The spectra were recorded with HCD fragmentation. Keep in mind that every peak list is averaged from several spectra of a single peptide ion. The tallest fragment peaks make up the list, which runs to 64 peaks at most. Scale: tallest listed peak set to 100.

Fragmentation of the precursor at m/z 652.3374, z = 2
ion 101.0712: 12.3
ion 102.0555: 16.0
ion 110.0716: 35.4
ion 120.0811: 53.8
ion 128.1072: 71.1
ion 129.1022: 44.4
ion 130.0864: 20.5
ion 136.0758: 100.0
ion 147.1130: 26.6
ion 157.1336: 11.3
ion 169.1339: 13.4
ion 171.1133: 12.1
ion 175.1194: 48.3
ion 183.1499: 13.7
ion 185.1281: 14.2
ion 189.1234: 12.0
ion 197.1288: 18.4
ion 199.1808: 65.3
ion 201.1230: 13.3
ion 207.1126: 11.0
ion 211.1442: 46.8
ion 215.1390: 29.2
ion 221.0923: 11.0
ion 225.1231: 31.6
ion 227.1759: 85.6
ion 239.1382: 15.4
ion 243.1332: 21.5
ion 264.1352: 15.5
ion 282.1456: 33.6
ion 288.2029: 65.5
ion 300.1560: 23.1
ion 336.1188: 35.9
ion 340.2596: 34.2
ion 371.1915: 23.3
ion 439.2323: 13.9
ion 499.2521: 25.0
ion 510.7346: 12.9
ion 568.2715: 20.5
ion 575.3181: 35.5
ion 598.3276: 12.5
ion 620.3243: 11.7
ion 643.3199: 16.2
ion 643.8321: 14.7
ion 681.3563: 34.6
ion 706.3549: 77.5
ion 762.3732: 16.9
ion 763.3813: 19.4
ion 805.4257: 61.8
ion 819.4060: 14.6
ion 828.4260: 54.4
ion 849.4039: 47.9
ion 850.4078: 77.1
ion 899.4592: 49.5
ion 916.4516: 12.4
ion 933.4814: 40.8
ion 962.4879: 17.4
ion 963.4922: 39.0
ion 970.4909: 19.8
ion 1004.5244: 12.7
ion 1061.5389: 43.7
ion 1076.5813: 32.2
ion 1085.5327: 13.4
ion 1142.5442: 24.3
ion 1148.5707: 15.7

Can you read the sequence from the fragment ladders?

Neutral mass 1302.660 Da (precursor m/z 652.3374, 2+).

y series, read from the C-terminus, beginning at water plus a proton (19.018):
y1 175.1194: +156.1016 = R
y2 288.2029: +113.0835 = L/I
y ion 575.3181: +287.1152 = a gap that may be T + W (this step gives no order)
y ion 706.3549: +131.0368 = M
y ion 805.4257: +99.0708 = V
y ion 933.4814: +128.0557 = Q
y ion 1004.5244: +71.0430 = A
y ion 1061.5389: +57.0145 = G
y ion 1148.5707: +87.0318 = S
What remains between the final y ion and the whole peptide (MH+)? 155.10 = L/I with the terminal +42.01

Beginning at a proton (1.007), read the b ions from the N-terminus:
b2 243.1332: +242.1259 = a gap that may be E + L/I, or K + N (this step gives no order)
b3 300.1560: +57.0228 = G
b4 371.1915: +71.0355 = A
b5 499.2521: +128.0606 = Q
b6 598.3276: +99.0755 = V

The steps fix (+42.01)-LSGAQVM[287.1152 Da]LR, where a mass stands for residues that they leave open. Mass does not tell L from I, so L stands for either.

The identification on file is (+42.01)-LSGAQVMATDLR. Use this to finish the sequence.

The gap of 287.1152 is ATD, calculated 287.112.
The peptide's calculated mass is 1302.660 Da.

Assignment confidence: 0.99
Fragment ions:
101.0712	imm(Q)
128.1072	a1
175.1194	y1
215.1390	a2
225.1231	b2-H2O
243.1332	b2
282.1456	b3-H2O
288.2029	y2
300.1560	b3
371.1915	b4
499.2521	b5
575.3181	y5
598.3276	b6
643.8321	parent-NH3^2+
706.3549	y6
805.4257	y7
916.4516	y8-NH3
933.4814	y8
1004.5244	y9
1061.5389	y10
1148.5707	y11